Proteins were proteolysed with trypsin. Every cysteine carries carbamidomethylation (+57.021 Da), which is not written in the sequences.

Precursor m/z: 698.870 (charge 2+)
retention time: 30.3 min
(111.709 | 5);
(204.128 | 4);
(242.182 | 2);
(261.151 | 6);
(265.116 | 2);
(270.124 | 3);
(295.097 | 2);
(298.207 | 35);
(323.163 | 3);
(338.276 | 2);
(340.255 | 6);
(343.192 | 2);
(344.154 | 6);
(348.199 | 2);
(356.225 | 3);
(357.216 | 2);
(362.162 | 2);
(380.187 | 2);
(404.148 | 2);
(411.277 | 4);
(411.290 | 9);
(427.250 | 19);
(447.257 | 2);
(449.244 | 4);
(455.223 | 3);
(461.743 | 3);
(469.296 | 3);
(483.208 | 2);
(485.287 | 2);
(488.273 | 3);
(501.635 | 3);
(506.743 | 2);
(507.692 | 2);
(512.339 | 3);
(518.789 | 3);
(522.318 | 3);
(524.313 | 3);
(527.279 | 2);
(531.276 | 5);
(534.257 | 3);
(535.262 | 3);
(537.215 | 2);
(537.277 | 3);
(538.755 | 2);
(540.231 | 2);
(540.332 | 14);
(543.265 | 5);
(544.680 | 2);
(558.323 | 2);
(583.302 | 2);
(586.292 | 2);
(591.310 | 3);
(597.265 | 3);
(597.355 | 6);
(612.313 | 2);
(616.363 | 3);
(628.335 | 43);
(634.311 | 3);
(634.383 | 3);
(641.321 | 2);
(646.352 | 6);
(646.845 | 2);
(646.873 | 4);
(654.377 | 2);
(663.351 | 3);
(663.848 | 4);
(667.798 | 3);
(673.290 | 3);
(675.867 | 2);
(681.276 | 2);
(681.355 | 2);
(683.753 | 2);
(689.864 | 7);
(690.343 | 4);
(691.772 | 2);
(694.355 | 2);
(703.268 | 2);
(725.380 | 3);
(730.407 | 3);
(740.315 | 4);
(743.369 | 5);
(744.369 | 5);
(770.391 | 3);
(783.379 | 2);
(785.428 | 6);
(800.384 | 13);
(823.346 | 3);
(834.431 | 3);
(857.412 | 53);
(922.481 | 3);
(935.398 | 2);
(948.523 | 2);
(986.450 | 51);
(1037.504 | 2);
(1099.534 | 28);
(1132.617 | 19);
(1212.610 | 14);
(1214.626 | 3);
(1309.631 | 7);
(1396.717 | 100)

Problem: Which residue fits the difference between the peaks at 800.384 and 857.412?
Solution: The residue mass of glycine (G) is 57.021, which matches the gap of 57.028.

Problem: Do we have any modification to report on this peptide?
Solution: None to report.

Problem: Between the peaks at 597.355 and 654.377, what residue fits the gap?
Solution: The residue mass of glycine (G) is 57.021, which matches the gap of 57.022.

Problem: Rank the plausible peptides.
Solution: ALILEGGDPNGVNK
Reliability: 99%
Could also be: nothing close

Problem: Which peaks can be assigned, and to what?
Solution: 261.151 [y2], 298.207 [b3], 340.255 [internal LIL], 343.192 [y3-17], 411.290 [b4], 469.296 [internal LILE], 512.339 [a5], 522.318 [b5-18], 531.276 [y5], 540.332 [b5], 597.355 [b6], 628.335 [y6], 654.377 [b7], 663.351 [y13^2+], 663.848 [y13^2+ isotope], 689.864 [parent-18^2+], 690.343 [parent-17^2+], 743.369 [y7], 800.384 [y8], 857.412 [y9], 986.450 [y10], 1037.504 [b11], 1099.534 [y11], 1212.610 [y12]

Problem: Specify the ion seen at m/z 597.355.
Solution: The ion b6 gives the peak at m/z 597.355; it corresponds to the first 6 residues (ALILEG), charge 1+.

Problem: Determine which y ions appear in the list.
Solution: y2, y5, y6, y7, y8, y9, y10, y11, y12 and y13.

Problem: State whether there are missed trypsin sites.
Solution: Missed sites: 0.

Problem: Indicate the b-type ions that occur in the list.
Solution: b3, b4, b5, b6, b7 and b11.